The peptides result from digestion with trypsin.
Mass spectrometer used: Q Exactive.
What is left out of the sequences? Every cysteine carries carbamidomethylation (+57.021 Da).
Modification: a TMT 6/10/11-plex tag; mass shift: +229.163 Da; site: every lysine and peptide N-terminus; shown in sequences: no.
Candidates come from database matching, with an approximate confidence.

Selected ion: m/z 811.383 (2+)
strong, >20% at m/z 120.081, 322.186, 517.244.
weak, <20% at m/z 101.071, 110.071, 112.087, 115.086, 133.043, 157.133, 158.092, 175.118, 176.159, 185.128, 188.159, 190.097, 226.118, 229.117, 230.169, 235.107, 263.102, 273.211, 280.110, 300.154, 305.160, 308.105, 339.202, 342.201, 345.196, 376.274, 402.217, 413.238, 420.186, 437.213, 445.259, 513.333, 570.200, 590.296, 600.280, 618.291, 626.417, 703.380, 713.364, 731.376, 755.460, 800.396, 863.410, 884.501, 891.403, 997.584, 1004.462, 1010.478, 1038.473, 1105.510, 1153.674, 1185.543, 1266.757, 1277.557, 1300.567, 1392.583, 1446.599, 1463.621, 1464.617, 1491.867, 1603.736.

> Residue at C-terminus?
The residue is arginine (R).

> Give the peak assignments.
322.186 -> y(2), 120.081 -> Imm-F, 517.244 -> b(3), 175.118 -> y(1), 1300.567 -> b(9), 618.291 -> b(4), 230.169 -> whole tag, 731.376 -> b(5), 891.403 -> b(6), 1105.510 -> y(8), 1277.557 -> y(10), 345.196 -> b(1), 305.160 -> y(2)-NH3, 158.092 -> y(1)-NH3, 133.043 -> Imm-C(cam), 1038.473 -> b(7), 703.380 -> a(5), 863.410 -> a(6), 112.087 -> Imm-R-NH3, 1010.478 -> a(7), 308.105 -> int(CF), 280.110 -> int(CF-CO), 235.107 -> int(FD-CO), 1185.543 -> b(8), 570.200 -> int(CFFD), 263.102 -> int(FD), 402.217 -> b(2), 437.213 -> y(3), 713.364 -> b(5)-H2O, 1004.462 -> y(7), 420.186 -> y(3)-NH3, 590.296 -> a(4), 600.280 -> b(4)-H2O

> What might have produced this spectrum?
1) DGDTICFFDFR [firm]

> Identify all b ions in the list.
b1, b2, b3, b4, b5, b6, b7, b8 and b9.